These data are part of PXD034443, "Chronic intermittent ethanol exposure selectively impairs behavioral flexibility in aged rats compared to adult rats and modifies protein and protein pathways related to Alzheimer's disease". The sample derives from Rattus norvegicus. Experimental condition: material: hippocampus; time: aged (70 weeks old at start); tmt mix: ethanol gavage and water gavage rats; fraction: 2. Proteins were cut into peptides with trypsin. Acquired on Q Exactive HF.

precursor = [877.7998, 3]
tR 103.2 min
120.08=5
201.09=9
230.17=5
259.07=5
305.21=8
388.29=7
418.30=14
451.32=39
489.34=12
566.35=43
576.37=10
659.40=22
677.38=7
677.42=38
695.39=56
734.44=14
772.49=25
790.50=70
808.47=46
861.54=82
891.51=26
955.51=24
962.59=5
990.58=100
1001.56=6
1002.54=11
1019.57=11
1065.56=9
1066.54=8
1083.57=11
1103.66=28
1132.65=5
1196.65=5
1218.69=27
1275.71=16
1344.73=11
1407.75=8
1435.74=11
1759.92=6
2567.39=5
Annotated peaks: {"451.32": "y1", "566.35": "y2", "695.39": "y3", "808.47": "y4", "955.51": "y5", "1083.57": "y6", "1196.65": "y7", "418.30": "b1", "489.34": "b2", "576.37": "b3", "677.42": "b4", "790.50": "b5", "861.54": "b6", "990.58": "b7", "1103.66": "b8", "1218.69": "b9", "1275.71": "b10", "1435.74": "b11", "677.38": "y3-18", "891.51": "y5-64", "1019.57": "y6-64", "1065.56": "y6-18", "1066.54": "y6-17", "1132.65": "y7-64", "659.40": "b4-18", "772.49": "b5-18", "1759.92": "b14-64", "962.59": "a7", "1407.75": "a11", "201.09": "int(AE)", "305.21": "whole tag"}
Likeliest peptide: (+304.21)-LASTLAELDGC(+57.02)LQM(+15.99)LEDK(+304.21) [0.99]
Mods: a TMTpro tag on the N-terminus, carbamidomethylation on C11, oxidation on M14 and a TMTpro tag on K18; Chemical formula: C100[13C]14H193N23[15N]4O38S2; Monoisotopic mass: 2630.3792 Da; Share of listed intensity explained: 92%; Bond coverage: 17 of 17; Protein match: glutathione transferase (Gstt3, A0A8I6GKZ0); Location: 190-207; Taxon: Rattus norvegicus